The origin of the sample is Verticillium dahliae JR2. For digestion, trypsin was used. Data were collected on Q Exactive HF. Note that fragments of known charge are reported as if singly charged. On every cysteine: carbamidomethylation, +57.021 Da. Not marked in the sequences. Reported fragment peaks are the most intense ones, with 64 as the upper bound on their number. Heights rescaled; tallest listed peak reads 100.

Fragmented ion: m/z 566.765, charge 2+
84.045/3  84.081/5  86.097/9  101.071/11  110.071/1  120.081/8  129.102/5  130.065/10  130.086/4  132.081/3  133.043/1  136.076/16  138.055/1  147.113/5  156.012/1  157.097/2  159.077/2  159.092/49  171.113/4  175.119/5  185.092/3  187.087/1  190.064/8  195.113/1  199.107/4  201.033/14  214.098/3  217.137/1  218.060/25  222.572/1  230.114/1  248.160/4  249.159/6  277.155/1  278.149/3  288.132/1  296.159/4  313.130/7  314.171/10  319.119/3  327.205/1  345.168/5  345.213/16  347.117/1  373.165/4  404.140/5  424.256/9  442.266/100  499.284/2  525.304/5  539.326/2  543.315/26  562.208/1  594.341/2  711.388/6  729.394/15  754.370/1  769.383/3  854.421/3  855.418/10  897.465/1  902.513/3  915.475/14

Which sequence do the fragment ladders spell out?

Neutral mass 1131.515 Da (precursor m/z 566.765, 2+).

Series: y; read from: C-terminus; start: water plus a proton (19.018):
y1 147.113: +128.095 = K
y2 248.160: +101.047 = T
y3 345.213: +97.053 = P
y4 442.266: +97.053 = P
y5 543.315: +101.049 = T
y6 729.394: +186.079 = W
y7 915.475: +186.081 = W
Going from the last y ion to the whole peptide (MH+): 217.05 = tentatively C(+57.02) + G, order unknown

b series (read from the N-terminus; start 1.007, a proton):
b2 218.060: +217.053 = tentatively C(+57.02) + G, order unknown
b3 404.140: +186.080 = W

Together the steps give [217.053 Da]WWTPPTK, with each open stretch written as its mass.

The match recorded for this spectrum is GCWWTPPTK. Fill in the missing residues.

GC[Carbamidomethyl] accounts for the 217.053 gap (calc. 217.052).
Whole peptide: calculated 1131.517 Da, measured 1131.515.

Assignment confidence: confident, 99%
Peaks accounted for: y1 +K (147.113), y2 +T (248.160), y3 +P (345.213), y4 +P (442.266), y5 +T (543.315), y6 +W (729.394), y7 +W (915.475), b2 +GC (218.060), b3 +W (404.140), y1-H2O (129.102), y1-NH3 (130.086), y3-H2O (327.205), y4-H2O (424.256), y5-H2O (525.304), y6-H2O (711.388), y7-H2O (897.465), a2 (190.064), internal TP-CO (171.113), internal PP (195.113), internal TP (199.107), internal TPP-H2O (278.149), internal WT (288.132), internal TPP (296.159), internal CW (347.117), internal WW (373.165), imm K-NH3 (84.081), imm C(cam) (133.043), imm W (159.092)